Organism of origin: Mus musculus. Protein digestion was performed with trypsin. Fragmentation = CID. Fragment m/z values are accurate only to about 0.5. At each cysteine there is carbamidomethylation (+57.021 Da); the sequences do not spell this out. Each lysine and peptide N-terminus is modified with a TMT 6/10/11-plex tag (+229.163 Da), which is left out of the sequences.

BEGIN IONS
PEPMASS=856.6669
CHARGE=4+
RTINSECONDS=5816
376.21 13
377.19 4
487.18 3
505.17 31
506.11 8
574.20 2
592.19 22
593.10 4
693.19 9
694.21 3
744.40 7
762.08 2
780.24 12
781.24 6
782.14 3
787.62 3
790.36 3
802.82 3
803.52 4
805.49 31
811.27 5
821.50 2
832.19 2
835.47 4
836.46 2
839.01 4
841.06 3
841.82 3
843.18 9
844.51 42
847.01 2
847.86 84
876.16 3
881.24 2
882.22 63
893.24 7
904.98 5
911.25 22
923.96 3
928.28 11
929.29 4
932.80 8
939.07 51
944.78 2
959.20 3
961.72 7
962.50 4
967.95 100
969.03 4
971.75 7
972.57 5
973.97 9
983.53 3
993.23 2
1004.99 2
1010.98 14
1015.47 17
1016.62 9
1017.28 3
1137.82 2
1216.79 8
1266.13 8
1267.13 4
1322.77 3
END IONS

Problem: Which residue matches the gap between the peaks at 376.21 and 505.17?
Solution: Measured gap 128.96 versus residue mass 129.04: a match to glutamate (E).

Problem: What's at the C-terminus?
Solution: That is lysine (K).

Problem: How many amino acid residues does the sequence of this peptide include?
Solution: It contains 27 residues.

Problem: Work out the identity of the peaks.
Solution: y1+ at 376.21; y2+ at 505.17; y3+ at 592.19; y4+ at 693.19; y5+ at 780.24; b14++ at 928.28; b15++ at 971.75; b16++ at 1015.47; y2-H2O+ at 487.18; y3-H2O+ at 574.20; y1+ isotope at 377.19; y2+ isotope at 506.11; y3+ isotope at 593.10; y4+ isotope at 694.21; y5+ isotope at 781.24

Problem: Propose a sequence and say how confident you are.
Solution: SDSETQTENSDREFSSPFSAVISTSEK [99%]

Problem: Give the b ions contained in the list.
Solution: b14, b15 and b16.